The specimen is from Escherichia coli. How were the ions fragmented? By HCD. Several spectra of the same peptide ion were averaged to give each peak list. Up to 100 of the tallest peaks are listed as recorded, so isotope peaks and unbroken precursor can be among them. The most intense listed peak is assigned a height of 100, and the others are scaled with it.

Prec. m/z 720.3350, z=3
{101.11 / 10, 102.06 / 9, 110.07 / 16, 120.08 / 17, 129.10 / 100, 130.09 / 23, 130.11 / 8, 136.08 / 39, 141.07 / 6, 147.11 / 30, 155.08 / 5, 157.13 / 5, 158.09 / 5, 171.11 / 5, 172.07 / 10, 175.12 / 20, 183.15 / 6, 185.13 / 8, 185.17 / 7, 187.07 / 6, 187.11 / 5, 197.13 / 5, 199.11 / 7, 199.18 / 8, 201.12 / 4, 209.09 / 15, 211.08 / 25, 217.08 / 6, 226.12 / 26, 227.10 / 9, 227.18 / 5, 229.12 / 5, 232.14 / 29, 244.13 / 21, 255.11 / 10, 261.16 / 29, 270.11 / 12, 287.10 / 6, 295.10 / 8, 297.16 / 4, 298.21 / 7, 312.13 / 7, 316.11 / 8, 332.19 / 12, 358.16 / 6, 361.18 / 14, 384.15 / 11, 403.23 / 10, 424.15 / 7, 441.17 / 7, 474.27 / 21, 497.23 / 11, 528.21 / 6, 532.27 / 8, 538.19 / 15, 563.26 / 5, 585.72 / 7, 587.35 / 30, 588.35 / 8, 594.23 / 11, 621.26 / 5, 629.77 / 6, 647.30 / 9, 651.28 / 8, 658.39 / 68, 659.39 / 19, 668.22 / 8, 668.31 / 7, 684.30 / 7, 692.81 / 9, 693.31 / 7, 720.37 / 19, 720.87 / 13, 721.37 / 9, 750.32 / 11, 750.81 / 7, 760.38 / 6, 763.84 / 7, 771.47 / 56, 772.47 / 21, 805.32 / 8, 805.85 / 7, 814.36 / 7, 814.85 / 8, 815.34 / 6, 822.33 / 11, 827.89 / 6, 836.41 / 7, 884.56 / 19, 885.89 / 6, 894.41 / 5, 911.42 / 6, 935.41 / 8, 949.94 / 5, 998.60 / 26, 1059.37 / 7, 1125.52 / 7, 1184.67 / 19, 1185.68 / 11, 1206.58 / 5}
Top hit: KDEDGNYLVDVILDEAANK, carrying a potassium ion in place of a proton (+37.956 Da) at an undetermined site (confident, 99%)
Taxon: Escherichia coli
Fragment assignments: 147.11 [y1]; 261.16 [y2]; 332.19 [y3]; 403.23 [y4]; 532.27 [y5]; 647.30 [y6]; 760.38 [y7]; 1125.52 [y10]; 563.26 [y10^2]; 836.41 [y15^2]; 244.13 [b2]; 822.33 [b7]; 935.41 [b8]; 594.23 [b10^2]; 814.36 [b14^2]; 129.10 [y1-H2O]; 130.09 [y1-NH3]; 1206.58 [y11-H2O]; 827.89 [y15-NH3^2]; 226.12 [b2-H2O]; 227.10 [b2-NH3]; 585.72 [b10-NH3^2]; 805.85 [b14-NH3^2]; 101.11 [a1]; 287.10 [internal-DGN]; 316.11 [internal-DEA]; 358.16 [internal-LDE]; 102.06 [imm(E)]; 136.08 [imm(Y)]; 130.11 [y1-H2O+i]; 814.85 [b14^2+i]; 815.34 [b14^2+2i]